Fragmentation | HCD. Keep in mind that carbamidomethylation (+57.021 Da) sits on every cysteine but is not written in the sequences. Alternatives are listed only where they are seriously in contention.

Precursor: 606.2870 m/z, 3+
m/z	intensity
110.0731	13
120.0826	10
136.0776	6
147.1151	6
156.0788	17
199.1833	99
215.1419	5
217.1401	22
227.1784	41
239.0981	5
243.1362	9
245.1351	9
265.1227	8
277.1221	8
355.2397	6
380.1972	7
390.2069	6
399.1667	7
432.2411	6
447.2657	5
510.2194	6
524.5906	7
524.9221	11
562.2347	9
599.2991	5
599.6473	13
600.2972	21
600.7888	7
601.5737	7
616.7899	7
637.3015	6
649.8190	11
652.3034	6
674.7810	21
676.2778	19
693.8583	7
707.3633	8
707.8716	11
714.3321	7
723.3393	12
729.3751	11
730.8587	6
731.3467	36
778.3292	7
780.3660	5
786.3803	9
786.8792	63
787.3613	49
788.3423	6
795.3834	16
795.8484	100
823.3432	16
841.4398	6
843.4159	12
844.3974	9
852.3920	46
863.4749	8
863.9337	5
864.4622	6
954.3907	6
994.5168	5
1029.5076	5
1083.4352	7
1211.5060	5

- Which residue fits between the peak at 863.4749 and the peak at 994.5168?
  They sit 131.0419 apart, and that matches methionine (M) (residue mass 131.0405).

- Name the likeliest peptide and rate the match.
  IIEIHQEMFNYNEH
ID confidence: 99%

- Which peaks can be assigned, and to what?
  m/z 110.0731: imm H
m/z 120.0826: imm F
m/z 136.0776: imm Y
m/z 156.0788: y(1)
m/z 199.1833: a(2)
m/z 215.1419: int IE-CO
m/z 227.1784: b(2)
m/z 243.1362: int IE
m/z 380.1972: int EIH
m/z 399.1667: y(3)
m/z 432.2411: b(7)++
m/z 562.2347: y(4)
m/z 674.7810: y(10)++
m/z 676.2778: y(5)
m/z 795.8484: y(12)++
m/z 823.3432: y(6)
m/z 852.3920: y(13)++
m/z 863.4749: b(7)
m/z 954.3907: y(7)
m/z 994.5168: b(8)
m/z 1083.4352: y(8)
m/z 1211.5060: y(9)